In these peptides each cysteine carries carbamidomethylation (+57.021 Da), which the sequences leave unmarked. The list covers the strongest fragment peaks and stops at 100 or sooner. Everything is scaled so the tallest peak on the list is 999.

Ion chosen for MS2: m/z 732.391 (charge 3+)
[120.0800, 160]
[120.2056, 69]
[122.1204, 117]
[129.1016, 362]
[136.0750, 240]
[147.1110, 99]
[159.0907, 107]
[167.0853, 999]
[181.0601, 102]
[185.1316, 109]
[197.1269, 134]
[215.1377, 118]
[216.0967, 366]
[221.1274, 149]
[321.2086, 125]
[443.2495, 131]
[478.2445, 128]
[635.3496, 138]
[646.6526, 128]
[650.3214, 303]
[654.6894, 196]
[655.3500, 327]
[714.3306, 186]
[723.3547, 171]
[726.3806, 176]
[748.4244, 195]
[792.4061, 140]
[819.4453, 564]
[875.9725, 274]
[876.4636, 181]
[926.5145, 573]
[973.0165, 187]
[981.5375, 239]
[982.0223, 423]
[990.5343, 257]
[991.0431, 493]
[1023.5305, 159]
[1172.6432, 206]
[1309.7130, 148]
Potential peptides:
#1 SQQTISQLHSTVHLIEFAR [secure, 99%]
Mods: none
Formula: C96H155N29O30
Theoretical neutral mass: 2194.1495 Da
Bonds covered: 9 of 18
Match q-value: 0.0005
From protein: Perilipin-2 (PLIN2, Q99541)
Taxon: Homo sapiens
Measured neutral mass: 2194.151 Da
Residues the ladder does not order: S1-Q2, S6-L8, S10-V12, I15-R19
Labelled peaks:
635.35: y5
748.42: y6
443.25: y7++
1172.64: y10
1309.71: y11
655.35: y11++
819.45: y14++
875.97: y15++
926.51: y16++
990.53: y17++
216.10: b2
1023.53: b9
981.54: y17-H2O++
982.02: y17-NH3++
726.38: parent-H2O+++
197.13: int(TI-H2O)
215.14: int(TI)
120.08: imm. F
991.04: y17++ isotope

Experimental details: Source species: Homo sapiens. Proteins were cut into peptides with trypsin. Setup: Orbitrap Fusion Lumos, HCD.